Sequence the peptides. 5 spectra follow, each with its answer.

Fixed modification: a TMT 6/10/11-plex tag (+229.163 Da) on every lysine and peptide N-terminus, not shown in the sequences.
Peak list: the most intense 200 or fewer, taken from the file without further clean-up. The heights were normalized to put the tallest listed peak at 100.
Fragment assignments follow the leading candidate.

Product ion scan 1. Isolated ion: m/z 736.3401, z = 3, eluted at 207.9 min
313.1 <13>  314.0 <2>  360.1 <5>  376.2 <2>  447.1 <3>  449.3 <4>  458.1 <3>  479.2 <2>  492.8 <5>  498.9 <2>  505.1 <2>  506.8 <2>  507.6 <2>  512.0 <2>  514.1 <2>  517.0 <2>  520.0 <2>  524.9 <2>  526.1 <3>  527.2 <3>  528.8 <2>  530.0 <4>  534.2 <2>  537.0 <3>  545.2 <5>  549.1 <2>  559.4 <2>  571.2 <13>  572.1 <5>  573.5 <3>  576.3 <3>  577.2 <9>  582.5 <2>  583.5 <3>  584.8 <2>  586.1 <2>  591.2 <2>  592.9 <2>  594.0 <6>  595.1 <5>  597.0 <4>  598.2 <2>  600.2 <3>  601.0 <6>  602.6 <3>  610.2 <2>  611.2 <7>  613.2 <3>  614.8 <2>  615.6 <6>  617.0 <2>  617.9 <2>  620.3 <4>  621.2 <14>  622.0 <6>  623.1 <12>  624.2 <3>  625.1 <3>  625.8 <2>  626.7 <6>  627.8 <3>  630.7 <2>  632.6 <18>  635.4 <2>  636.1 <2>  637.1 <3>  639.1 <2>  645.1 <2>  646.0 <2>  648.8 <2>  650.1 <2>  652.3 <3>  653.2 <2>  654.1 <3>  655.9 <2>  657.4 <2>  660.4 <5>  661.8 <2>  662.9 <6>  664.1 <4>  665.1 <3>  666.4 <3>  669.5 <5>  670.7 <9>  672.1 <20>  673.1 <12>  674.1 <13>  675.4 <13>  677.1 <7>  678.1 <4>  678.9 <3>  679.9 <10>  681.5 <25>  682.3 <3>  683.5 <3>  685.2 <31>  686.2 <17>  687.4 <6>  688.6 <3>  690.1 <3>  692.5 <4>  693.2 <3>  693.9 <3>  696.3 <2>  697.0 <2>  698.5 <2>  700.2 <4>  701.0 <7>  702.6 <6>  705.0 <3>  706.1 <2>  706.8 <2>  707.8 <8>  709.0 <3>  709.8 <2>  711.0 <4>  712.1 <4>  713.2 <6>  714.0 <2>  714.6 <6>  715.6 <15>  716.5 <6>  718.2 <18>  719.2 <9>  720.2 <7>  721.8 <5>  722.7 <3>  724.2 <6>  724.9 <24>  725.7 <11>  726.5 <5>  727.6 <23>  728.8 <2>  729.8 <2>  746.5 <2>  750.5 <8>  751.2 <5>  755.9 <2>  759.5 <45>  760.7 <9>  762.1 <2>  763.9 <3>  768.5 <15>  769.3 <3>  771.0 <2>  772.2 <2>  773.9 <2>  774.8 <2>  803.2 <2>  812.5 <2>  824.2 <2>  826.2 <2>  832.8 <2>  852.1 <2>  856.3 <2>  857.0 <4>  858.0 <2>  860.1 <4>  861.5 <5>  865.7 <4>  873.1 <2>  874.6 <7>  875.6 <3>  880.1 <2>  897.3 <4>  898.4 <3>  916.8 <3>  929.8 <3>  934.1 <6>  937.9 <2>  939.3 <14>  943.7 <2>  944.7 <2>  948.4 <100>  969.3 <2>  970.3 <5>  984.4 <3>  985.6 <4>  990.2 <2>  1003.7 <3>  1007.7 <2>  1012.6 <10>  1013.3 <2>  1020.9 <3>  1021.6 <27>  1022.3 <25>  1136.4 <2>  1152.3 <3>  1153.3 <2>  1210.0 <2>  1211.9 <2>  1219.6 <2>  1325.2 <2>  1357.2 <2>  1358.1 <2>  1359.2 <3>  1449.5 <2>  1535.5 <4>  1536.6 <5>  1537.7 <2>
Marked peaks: b15++ 948.4 | b12-H2O++ or y6 759.5 | b4 685.2 | b16++ 1021.6 | b11++ 724.9 | y5 672.1 | b4 M+1 686.2 | b12++ 768.5 | b11-H2O++ 715.6 | b15-H2O++ or b15-NH3++ 939.3 | b3 571.2 | b10++ 674.1 | y2 313.1 | y5 M+1 673.1 | b16-H2O++ 1012.6 | b3 M+1 572.1 | b6 897.3 | b12 1535.5 | b7 984.4 | b2 458.1 | b6 M+1 898.4
Proposed peptide: DILNPDSSM[+15.9949]ETSPDFFF
Estimated confidence: strong, 90%
Chemical formula: C96[13C]4H144N19[15N]O34S | Protein: Gamma-interferon-inducible protein 16 (IFI16, Q16666) | Species: Homo sapiens | Neutral mass: 2205.998 Da | Residues the ladder does not order: D1-I2, P5-D6, S8-E10, P13-F15

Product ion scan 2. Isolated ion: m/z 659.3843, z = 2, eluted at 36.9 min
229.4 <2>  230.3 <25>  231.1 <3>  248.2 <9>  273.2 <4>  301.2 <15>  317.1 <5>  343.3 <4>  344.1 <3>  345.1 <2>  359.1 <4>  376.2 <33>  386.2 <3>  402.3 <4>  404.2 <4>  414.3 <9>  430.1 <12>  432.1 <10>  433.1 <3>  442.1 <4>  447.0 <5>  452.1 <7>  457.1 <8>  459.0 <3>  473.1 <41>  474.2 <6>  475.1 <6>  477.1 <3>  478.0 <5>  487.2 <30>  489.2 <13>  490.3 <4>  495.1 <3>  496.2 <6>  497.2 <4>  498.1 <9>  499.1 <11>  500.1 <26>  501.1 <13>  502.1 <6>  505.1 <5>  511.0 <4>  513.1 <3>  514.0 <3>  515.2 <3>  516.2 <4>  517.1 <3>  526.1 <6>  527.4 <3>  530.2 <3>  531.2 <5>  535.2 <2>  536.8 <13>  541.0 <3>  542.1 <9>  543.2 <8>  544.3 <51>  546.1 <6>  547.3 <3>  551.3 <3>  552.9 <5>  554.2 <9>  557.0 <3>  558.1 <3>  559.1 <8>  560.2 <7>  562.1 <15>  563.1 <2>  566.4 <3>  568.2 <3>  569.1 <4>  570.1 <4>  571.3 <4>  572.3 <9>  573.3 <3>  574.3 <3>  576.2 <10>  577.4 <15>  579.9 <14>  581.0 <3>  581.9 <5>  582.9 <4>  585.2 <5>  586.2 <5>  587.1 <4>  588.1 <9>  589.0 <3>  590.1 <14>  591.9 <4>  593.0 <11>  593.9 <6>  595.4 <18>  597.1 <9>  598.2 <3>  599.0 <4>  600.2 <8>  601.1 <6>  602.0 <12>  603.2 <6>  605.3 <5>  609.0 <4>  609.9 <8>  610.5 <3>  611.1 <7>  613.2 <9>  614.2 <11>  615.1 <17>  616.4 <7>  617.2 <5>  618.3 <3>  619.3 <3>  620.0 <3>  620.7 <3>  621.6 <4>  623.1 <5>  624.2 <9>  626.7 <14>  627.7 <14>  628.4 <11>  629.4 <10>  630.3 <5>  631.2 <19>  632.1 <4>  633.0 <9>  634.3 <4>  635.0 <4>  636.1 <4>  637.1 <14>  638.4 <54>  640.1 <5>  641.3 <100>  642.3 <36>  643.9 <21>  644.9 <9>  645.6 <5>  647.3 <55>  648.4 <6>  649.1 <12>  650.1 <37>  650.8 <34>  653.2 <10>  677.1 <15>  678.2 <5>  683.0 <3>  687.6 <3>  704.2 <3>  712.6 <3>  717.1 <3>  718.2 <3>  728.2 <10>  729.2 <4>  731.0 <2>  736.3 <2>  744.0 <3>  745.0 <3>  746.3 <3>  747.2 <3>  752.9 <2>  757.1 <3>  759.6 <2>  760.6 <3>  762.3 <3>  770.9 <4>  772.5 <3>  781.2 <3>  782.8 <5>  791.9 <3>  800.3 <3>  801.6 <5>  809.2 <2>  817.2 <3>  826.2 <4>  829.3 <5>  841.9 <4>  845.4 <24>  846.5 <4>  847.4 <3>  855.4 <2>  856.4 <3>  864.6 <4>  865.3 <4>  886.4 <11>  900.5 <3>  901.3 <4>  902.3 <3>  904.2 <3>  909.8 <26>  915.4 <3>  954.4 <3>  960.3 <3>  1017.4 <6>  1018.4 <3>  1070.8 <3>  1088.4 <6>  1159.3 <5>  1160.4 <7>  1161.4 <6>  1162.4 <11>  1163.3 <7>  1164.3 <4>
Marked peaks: y4 641.3 | y3 544.3 | y2 473.1 | precursor-H2O++ 650.1 | y4 M+1 642.3 | y1 376.2 | b7 845.4 | b1 301.2 | b3 489.2 | y7 886.4 | b2 432.1 | b4-H2O 572.3 | y2 M+1 474.2 | b7 M+1 846.5 | a2 404.2 | b3 M+1 490.3 | b2 M+1 433.1 | b4-H2O M+1 573.3
Proposed peptide: AMGTSPAPK
Estimated confidence: very strong, 99%
Chemical formula: C52[13C]8H102N12[15N]2O16S | Protein: Phosphatidylinositol 4-phosphate 3-kinase C2 domain-containing subunit beta (PIK3C2B, O00750) | Species: Homo sapiens | Neutral mass: 1316.754 Da | Residues the ladder does not order: T4-S5

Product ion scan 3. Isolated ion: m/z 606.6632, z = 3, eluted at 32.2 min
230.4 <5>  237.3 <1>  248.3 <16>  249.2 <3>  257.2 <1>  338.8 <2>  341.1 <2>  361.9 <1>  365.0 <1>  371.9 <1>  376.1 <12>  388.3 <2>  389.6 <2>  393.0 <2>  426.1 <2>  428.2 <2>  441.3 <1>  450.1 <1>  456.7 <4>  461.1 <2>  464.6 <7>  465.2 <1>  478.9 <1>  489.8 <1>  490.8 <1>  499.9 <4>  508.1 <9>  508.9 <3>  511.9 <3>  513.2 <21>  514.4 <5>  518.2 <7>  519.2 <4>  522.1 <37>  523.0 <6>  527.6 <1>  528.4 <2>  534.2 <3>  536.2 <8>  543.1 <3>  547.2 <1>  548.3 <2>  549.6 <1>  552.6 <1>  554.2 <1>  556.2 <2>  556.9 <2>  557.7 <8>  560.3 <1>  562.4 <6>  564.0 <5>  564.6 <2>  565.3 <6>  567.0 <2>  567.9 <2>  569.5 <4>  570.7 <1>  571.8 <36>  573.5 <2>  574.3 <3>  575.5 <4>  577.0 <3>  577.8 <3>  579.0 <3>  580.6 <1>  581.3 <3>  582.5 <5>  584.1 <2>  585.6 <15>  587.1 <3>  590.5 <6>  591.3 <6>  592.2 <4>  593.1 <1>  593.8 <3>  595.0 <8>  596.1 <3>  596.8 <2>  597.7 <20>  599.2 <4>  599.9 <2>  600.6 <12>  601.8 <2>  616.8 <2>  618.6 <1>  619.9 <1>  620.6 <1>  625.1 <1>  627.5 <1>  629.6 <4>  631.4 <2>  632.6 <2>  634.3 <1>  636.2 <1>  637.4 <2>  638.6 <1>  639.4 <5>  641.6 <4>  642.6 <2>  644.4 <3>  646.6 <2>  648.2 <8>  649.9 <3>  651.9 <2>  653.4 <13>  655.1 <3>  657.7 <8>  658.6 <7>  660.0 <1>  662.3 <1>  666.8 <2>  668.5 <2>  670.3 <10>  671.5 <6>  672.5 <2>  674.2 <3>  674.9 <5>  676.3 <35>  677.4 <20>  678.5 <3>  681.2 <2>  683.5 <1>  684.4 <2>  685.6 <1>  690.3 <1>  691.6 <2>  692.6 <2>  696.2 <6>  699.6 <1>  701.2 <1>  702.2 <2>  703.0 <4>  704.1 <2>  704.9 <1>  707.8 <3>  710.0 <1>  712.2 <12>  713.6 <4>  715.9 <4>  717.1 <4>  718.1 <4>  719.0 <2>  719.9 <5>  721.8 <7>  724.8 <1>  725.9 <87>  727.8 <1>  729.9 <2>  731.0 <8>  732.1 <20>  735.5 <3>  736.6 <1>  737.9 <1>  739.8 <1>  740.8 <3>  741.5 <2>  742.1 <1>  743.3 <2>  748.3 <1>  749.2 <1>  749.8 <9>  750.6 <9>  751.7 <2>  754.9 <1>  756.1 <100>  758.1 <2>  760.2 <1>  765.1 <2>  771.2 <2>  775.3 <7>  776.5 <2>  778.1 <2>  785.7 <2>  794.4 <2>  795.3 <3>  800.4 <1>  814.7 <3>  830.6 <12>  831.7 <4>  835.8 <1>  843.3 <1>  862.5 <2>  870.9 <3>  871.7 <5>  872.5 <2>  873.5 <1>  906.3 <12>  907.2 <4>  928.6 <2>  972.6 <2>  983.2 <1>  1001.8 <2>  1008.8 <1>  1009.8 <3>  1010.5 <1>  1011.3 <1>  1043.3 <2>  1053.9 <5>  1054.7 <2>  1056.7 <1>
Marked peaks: b7++ 522.1 | b8++ or y7++ 571.8 | y3 676.3 | y2 513.2 | y3 M+1 677.4 | b9++ 653.4 | b6 906.3 | y1 376.1 | precursor-H2O+++ 600.6 | y4 775.3 | y2 M+1 514.4 | b6 M+1 907.2 | y4 M+1 776.5
Proposed peptide: ENGFTQHVYHK
Estimated confidence: strong, 90%
Chemical formula: C77[13C]8H126N20[15N]2O22 | Protein: La-related protein 1 (LARP1, Q6PKG0) | Species: Homo sapiens | Neutral mass: 1816.968 Da | Residues the ladder does not order: E1-Q6

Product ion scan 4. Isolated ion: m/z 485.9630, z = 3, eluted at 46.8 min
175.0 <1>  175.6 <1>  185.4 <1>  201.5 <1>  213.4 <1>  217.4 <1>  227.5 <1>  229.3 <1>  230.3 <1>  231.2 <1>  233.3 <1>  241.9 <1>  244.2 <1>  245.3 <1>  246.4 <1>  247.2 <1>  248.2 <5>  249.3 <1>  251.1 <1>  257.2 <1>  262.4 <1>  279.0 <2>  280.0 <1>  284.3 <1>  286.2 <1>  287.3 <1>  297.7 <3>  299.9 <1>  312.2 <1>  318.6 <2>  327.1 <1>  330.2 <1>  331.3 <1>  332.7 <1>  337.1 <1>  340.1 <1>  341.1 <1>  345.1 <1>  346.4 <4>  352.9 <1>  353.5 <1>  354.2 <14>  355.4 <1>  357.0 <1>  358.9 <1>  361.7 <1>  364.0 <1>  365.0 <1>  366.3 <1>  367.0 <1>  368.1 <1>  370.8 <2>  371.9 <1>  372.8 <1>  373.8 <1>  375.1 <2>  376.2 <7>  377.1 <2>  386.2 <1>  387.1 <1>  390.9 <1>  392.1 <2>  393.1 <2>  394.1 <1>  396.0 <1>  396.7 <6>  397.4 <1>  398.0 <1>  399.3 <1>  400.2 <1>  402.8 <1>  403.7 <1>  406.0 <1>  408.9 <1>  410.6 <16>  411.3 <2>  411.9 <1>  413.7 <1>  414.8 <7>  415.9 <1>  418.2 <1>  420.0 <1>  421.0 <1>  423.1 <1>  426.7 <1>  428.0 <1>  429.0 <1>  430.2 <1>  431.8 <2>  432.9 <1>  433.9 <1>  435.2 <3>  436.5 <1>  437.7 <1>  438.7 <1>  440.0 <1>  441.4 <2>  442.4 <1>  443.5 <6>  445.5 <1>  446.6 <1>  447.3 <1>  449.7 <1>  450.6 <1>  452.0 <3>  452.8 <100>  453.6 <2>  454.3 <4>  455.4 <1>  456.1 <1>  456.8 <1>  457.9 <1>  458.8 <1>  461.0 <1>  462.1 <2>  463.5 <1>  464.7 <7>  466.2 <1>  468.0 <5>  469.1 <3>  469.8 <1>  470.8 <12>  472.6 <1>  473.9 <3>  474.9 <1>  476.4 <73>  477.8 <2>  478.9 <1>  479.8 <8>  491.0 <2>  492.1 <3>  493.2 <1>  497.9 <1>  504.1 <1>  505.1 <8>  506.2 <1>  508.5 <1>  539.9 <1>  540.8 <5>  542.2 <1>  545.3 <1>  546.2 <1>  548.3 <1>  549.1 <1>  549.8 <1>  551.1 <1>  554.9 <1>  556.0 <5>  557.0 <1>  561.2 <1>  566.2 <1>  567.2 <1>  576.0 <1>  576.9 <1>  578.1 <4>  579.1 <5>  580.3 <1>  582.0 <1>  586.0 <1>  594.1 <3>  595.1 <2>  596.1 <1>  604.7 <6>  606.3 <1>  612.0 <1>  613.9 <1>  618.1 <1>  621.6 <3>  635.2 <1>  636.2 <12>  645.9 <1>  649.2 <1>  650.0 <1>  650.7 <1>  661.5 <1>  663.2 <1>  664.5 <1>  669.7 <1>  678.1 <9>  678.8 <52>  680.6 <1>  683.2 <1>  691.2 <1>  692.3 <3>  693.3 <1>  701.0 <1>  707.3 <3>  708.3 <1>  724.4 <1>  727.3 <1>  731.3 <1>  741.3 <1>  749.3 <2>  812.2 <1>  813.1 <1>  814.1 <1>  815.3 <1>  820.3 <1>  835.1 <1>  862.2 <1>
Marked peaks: b6++ 476.4 | b5++ 410.6 | b4++ 354.2 | y3 636.2 | y2 505.1 | y1 376.2 | b7++ 540.8 | b3 594.1 | b4 707.3 | y1 M+1 377.1 | y4 749.3 | y4++ 375.1 | y2 M+1 506.2 | b4 M+1 708.3
Proposed peptide: HVQIIMEK
Estimated confidence: strong, 95%
Chemical formula: C60[13C]8H116N14[15N]2O16S | Protein: Dedicator of cytokinesis protein 1 (DOCK1, Q14185) | Species: Homo sapiens | Neutral mass: 1454.867 Da | Residues the ladder does not order: H1-Q3

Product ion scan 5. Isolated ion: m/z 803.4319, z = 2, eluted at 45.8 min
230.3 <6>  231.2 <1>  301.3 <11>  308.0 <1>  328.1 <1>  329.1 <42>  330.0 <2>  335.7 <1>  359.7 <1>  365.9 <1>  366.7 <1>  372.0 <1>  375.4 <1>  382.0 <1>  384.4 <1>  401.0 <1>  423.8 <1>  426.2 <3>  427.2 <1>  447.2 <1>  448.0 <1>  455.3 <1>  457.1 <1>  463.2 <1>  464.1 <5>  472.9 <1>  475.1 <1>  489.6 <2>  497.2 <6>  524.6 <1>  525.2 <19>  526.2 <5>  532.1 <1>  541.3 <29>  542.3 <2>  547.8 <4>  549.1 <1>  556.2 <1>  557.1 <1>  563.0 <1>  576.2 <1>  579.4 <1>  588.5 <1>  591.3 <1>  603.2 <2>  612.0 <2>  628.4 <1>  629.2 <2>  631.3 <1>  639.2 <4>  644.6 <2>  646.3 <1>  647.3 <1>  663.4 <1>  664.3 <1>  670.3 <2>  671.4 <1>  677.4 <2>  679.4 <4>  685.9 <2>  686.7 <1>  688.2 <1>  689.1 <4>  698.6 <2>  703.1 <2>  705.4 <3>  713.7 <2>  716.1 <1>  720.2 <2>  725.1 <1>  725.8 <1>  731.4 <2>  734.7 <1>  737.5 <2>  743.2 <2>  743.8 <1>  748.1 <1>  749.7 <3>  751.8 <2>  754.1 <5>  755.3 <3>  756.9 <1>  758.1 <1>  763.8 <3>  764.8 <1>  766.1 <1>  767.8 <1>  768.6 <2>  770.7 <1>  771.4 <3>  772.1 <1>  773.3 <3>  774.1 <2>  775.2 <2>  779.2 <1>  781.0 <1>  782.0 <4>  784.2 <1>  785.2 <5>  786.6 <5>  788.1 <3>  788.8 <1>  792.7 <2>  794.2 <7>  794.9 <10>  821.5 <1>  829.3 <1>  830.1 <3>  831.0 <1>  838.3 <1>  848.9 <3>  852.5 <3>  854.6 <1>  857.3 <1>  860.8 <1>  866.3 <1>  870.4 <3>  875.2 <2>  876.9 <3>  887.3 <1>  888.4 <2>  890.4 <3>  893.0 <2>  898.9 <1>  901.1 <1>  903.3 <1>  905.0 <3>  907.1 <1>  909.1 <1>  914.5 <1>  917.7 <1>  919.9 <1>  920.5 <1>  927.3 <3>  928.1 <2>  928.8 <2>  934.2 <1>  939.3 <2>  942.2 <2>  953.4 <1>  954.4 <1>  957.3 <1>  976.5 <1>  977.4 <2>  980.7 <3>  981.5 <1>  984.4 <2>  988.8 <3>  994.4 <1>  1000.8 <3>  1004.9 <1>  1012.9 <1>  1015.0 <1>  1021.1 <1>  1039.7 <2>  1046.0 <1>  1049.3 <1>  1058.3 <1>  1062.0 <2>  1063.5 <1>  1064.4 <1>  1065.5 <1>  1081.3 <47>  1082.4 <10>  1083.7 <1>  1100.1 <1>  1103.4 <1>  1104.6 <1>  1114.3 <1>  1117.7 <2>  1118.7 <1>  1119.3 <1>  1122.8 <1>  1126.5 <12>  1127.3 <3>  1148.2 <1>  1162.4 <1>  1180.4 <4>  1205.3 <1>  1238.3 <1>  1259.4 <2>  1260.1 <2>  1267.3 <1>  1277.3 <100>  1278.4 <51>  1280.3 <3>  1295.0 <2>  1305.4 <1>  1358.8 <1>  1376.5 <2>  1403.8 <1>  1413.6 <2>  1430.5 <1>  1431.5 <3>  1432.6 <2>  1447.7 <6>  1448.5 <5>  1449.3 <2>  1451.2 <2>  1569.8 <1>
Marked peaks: y14 1277.3 | y14 M+1 1278.4 | y12 1081.3 | b1 329.1 | y12++ 541.3 | b3 525.2 | a1 301.3 | y12 M+1 1082.4 | a3 497.2 | b3 M+1 526.2 | y10++ 464.1 | y14++ 639.2 | y13 1180.4 | b5 679.4 | y8 773.3 | b2 426.2 | y10 927.3 | b14 1431.5 | y6 629.2 | y10 M+1 928.1 | y8 M+1 774.1 | b14 M+1 1432.6 | b2 M+1 427.2
Proposed peptide: VPVPGPGSGGNGPER
Estimated confidence: very strong, 99%
Chemical formula: C66[13C]4H113N20[15N]O22 | Protein: Protein FAM83H (FAM83H, Q6ZRV2) | Species: Homo sapiens | Neutral mass: 1604.849 Da | Residues the ladder does not order: P4-G5, P6-G7, S8-G9, G10-E14

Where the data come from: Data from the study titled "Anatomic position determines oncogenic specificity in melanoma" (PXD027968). Species sampled: Homo sapiens. The sample: strain: WM3918; material: melanoma cells; genotype: CRKL overexpression; extract: anti-V5 immunoprecipitation; multiplexed groups: V5-tagged CRKL bait (6 replicates) and untagged CRKL control (5 replicates). Cleaved with trypsin. Setup: Orbitrap Fusion Lumos, CID. Low-resolution MS/MS; allow 0.5 m/z on fragment masses.